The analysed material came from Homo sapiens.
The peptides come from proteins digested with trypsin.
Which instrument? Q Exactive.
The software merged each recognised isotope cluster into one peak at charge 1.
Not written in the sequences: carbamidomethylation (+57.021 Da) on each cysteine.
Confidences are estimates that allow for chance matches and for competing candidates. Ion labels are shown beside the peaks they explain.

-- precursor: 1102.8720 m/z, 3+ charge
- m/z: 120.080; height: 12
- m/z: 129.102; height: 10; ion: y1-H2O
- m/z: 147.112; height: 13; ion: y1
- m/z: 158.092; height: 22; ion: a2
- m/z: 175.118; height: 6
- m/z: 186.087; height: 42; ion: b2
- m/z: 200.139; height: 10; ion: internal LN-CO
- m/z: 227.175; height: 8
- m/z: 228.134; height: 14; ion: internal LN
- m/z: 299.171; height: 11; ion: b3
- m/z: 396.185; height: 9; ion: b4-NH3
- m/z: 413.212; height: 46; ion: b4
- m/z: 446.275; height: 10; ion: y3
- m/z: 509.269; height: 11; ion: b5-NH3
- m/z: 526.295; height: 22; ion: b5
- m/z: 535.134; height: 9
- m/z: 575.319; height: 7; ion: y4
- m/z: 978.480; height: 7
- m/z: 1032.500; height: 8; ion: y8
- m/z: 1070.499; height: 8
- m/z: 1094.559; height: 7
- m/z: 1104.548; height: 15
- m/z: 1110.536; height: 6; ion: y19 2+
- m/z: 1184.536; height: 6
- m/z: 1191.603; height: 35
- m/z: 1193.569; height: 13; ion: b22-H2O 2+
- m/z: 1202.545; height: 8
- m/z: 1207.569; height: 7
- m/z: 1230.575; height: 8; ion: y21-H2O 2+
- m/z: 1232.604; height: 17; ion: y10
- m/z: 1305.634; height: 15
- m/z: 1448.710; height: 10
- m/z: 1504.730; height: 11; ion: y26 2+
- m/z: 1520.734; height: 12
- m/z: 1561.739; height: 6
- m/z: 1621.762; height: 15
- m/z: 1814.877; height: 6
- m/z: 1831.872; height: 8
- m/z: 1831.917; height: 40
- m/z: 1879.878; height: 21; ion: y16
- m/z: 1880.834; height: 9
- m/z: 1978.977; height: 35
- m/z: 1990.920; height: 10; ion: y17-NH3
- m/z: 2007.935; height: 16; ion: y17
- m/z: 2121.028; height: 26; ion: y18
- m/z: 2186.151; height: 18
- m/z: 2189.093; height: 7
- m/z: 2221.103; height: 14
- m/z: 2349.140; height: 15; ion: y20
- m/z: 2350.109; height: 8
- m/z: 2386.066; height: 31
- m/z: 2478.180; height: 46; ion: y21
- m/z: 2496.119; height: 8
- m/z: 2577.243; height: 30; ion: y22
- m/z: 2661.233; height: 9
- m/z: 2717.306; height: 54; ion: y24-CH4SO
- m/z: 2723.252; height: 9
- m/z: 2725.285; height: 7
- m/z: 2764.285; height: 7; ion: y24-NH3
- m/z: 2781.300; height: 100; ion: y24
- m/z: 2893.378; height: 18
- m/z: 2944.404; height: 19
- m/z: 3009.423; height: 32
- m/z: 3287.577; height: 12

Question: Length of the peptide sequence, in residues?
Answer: A total of 29 residues.

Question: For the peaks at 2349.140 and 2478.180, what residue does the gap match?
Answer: The two peaks differ by 129.040; this matches glutamate (E), residue mass 129.043.

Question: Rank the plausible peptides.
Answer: NALNIGM[Oxidation]VEEVLQSSDETKSLEEAQEWLK
Posterior probability: 0.99

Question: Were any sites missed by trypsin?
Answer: Yes; the enzyme missed 1, after K19.

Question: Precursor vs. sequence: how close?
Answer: Calculated m/z 1102.8730 implies an error of -1.0 ppm.

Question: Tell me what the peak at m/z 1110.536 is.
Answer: The ion at m/z 1110.536 is y19 2+, corresponding to the last 19 residues (VLQSSDETKSLEEAQEWLK), charge 2+.

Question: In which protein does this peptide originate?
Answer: Ethylmalonyl-CoA decarboxylase (ECHDC1, Q9NTX5), residues 222 to 250.